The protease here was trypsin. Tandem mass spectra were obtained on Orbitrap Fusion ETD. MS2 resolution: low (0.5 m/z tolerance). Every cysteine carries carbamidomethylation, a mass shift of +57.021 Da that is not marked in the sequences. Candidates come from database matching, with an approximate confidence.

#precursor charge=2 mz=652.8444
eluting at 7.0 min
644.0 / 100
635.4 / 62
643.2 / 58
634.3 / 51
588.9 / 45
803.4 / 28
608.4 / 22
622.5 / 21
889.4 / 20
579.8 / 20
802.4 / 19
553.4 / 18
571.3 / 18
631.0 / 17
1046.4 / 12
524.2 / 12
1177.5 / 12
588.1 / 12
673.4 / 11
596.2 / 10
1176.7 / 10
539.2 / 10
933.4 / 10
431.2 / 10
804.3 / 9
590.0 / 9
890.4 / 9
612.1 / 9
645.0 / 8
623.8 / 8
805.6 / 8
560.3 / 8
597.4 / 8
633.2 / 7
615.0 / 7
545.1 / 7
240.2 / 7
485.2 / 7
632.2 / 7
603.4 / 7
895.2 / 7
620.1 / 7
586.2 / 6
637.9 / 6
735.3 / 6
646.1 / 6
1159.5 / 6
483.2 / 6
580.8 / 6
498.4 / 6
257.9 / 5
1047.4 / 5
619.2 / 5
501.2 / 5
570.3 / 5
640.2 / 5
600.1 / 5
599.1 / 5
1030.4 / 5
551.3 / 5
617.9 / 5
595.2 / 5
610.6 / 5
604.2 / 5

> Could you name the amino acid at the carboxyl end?
That is lysine (K).

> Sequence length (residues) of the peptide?
Number of residues: 11.

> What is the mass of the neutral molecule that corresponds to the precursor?
A neutral mass of 1303.674 Da follows from (m/z − 1.00728) × 2.

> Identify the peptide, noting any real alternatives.
KASESELERQK
Confidence: almost certain, 99%
Could also be: none

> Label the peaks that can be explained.
y(3) (431.2), b(5)-H2O (485.2), y(9)++ (553.4), y(4) (560.3), b(10)++ or y(10)-H2O++ (579.8), y(10)++ (588.9), b(6) (632.2), precursor-H2O++ (644.0), y(5) (673.4), y(6) (802.4), y(7) (889.4), y(7) M+1 (890.4), b(9) (1030.4), y(10)-NH3 (1159.5), y(10) (1176.7)

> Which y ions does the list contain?
y3, y4, y5, y6, y7, y9 and y10.